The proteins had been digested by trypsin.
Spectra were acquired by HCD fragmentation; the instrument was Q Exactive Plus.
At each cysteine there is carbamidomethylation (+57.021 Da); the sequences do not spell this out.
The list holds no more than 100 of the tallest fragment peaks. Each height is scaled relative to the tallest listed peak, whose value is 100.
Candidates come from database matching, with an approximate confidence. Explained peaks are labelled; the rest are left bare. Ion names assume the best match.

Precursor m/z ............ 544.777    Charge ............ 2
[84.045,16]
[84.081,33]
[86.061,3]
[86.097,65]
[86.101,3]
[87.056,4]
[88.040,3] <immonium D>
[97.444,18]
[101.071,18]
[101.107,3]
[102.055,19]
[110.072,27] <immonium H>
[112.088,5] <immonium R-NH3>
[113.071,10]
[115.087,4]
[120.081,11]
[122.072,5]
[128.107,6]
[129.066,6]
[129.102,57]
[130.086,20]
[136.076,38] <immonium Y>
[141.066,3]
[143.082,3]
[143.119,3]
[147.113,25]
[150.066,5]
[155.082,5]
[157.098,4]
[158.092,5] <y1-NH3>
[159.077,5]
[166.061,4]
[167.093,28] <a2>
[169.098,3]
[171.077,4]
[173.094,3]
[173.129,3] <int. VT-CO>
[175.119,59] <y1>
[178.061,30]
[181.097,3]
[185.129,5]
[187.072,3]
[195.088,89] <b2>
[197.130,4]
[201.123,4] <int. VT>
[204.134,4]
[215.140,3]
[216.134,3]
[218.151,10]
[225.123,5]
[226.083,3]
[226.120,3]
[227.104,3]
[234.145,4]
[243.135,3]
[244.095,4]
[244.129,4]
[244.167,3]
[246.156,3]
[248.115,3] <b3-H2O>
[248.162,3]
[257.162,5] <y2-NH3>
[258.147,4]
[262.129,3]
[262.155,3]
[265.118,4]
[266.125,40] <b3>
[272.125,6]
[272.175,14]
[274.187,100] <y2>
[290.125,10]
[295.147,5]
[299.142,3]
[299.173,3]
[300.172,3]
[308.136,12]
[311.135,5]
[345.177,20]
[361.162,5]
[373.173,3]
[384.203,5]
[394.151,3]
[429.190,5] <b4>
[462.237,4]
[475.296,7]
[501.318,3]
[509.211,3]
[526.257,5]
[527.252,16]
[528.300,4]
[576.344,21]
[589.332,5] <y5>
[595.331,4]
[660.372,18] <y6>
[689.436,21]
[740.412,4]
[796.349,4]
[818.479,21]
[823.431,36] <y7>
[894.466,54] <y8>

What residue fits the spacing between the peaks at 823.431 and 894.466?
That is a gap of 71.035, so it matches alanine (A) (residue mass 71.037).

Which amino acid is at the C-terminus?
Arginine (R).

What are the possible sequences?
GHAYAVTDVR - 99%

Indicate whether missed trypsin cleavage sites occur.
No site was missed.

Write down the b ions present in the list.
b2, b3 and b4.

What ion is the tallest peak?
m/z 274.187 is y2: the last 2 residues (VR), charge 1+.